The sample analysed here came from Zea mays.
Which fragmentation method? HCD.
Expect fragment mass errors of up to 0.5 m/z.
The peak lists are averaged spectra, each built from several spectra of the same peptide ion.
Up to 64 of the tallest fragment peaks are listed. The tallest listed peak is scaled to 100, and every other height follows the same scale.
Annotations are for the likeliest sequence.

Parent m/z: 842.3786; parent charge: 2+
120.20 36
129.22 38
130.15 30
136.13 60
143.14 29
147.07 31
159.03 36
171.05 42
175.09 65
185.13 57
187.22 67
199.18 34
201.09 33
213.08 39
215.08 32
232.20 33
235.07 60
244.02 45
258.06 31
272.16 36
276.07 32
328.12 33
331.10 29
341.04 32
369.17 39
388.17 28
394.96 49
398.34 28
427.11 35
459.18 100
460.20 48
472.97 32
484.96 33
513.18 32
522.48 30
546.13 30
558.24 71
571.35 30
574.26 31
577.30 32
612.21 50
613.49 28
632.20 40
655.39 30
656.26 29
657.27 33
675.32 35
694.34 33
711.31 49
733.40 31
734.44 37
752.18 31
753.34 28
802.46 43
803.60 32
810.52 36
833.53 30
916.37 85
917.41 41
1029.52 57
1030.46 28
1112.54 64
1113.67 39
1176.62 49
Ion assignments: y_1 175.09; y_2 232.20; y_3 331.10; y_4 388.17; y_5 459.18; y_6 574.26; y_8 802.46; y_9 916.37; y_10 1029.52; y_11 1176.62; b_2 235.07; b_3 394.96; b_5 655.39; a_1 120.20; p-H2O^2 833.53; y_9 isotope 917.41; y_10 isotope 1030.46
ID: M[Oxidation]SC[Carbamidomethyl]LM[Oxidation]INDLDAGVGR
Chance of being right: 99%
PTMs: oxidation on M1, carbamidomethylation on C3 and oxidation on M5 | Formula: C66H114N20O25S3 | Calculated mass: 1682.7426 Da | Share of listed intensity explained: 31% | Backbone bonds with an ion: 12 of 14 | Order taken from the database: M1-S2, D8-L9